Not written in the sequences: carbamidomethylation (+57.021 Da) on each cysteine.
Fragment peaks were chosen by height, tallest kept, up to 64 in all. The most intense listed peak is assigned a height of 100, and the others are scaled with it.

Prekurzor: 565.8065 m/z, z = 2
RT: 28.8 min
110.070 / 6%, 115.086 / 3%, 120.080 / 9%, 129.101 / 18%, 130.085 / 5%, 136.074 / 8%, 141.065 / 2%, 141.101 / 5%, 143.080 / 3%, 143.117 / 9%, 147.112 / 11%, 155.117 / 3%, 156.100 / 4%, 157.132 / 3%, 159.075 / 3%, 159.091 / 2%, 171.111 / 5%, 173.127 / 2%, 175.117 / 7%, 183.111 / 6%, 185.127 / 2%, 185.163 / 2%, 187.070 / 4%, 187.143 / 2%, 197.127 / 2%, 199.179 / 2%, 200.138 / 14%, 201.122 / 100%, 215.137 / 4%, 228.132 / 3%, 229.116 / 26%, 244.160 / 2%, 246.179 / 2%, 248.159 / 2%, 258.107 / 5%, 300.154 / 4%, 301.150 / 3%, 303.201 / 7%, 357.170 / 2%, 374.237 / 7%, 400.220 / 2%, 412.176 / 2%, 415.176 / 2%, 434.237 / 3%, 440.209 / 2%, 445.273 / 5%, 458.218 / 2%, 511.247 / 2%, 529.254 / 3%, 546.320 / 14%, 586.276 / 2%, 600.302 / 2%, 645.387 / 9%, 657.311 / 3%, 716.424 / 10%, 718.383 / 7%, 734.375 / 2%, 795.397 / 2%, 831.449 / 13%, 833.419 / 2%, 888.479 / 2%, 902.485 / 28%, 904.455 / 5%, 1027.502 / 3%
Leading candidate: DIADAVTAAGVK
Confidence: 0.99
Other possibilities: none found
Modifications: none
Monoisotopic mass: 1129.5979 Da
Precursor mass error: +0.5 ppm
Intensity explained: 70%
Cleavages seen: 10 of 11
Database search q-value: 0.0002
Labelled peaks: 147.112 y1 +K | 246.179 y2 +V | 303.201 y3 +G | 374.237 y4 +A | 445.273 y5 +A | 546.320 y6 +T | 645.387 y7 +V | 716.424 y8 +A | 831.449 y9 +D | 902.485 y10 +A | 229.116 b2 +DI | 300.154 b3 +A | 415.176 b4 +D | 129.101 y1-H2O | 130.085 y1-NH3 | 201.122 a2 | 115.086 internal AA-CO | 143.080 internal AA | 143.117 internal AV-CO | 157.132 internal IA-CO | 159.075 internal AD-CO | 171.111 internal AV | 185.127 internal IA | 187.070 internal AD | 228.132 internal AGV | 258.107 internal ADA | 301.150 internal TAAG

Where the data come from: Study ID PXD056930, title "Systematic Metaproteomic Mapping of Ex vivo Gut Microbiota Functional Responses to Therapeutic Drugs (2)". Recorded for this sample: organism: human gut metagenome; material: feces (ex vivo cultured gut microbiota). Digestion of the proteins employed trypsin. Note that the data were acquired on Orbitrap Exploris 480 with HCD fragmentation.